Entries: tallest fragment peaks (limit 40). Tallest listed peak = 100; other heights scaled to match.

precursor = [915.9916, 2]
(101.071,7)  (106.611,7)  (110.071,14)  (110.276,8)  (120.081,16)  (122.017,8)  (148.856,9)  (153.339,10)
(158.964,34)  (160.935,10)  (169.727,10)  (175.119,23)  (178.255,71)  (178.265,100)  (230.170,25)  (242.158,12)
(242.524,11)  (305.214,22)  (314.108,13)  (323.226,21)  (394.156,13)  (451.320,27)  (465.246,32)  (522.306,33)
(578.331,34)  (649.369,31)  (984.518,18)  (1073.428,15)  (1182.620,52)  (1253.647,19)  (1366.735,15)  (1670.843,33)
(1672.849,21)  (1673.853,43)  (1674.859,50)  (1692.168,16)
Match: [+304.2071]-C[+57.0215]LAPTYLGEFSLR (very strong, 99%)
PTMs: a TMTpro tag on the N-terminus and carbamidomethylation on C1 | Elemental formula: C77[13C]7H132N18[15N]2O23S | Theoretical neutral mass: 1829.9670 Da | Precursor error: +0.9 ppm | Intensity explained: 33% | Cleavages seen: 6 of 12 | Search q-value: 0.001 | Protein: Deoxyhypusine synthase (Dhps, Q3TXU5) | Position in protein: 142-154 | Order not shown by the fragments: P4-T5, Y6-E9, F10-L12
Assigned peaks: [(1182.620, "y10"), (578.331, "b2"), (522.306, "y4"), (465.246, "b1"), (649.369, "b3"), (175.119, "y1"), (305.214, "cleaved tag"), (1253.647, "y11"), (984.518, "y8"), (120.081, "imm F"), (1366.735, "y12")]

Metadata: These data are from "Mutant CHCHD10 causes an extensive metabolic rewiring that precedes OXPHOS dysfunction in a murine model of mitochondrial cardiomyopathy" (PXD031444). The sample under study is from Mus musculus. Conditions of this sample: material: heart. For digestion, trypsin was used. Precursors were fragmented using HCD; instrument: Orbitrap Fusion Lumos.